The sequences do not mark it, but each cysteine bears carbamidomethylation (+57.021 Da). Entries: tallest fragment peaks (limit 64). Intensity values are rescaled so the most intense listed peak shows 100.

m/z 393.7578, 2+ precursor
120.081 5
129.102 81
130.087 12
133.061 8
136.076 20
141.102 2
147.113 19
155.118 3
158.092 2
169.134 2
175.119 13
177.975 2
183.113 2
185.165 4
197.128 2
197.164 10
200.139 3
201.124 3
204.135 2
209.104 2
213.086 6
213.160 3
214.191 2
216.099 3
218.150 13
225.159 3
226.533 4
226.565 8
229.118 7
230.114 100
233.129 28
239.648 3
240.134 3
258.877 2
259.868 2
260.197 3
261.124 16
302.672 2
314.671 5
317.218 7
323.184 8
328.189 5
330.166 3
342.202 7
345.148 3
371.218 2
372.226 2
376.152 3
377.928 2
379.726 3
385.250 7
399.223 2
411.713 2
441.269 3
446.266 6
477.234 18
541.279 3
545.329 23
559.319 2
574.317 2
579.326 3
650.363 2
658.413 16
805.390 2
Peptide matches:
* KIVEVAK, 0.99
Modified residues: none
Chemical formula: C36H67N9O10
Matched intensity: 36%
Residues the ladder does not order: V3-E4
Explained peaks: 147.113 y1 +K | 218.150 y2 +A | 317.218 y3 +V | 545.329 y5 +VE | 658.413 y6 +I | 129.102 y1-18 | 130.087 y1-17 | 200.139 y2-18 | 201.124 y2-17 | 225.159 b2-17 | 214.191 a2 | 328.189 internal-VEV | 342.202 internal-IVE | 399.223 internal-VEVA | 441.269 internal-IVEV

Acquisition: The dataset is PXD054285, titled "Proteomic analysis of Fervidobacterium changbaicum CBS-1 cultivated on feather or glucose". The sample material stems from Fervidobacterium changbaicum. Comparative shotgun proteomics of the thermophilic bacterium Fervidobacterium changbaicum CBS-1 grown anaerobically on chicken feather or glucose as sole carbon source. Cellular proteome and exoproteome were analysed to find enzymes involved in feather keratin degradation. The sample: strain: CBS-1; genome: CP026721. Proteolysis was carried out with trypsin. Data acquired on Orbitrap Exploris 480.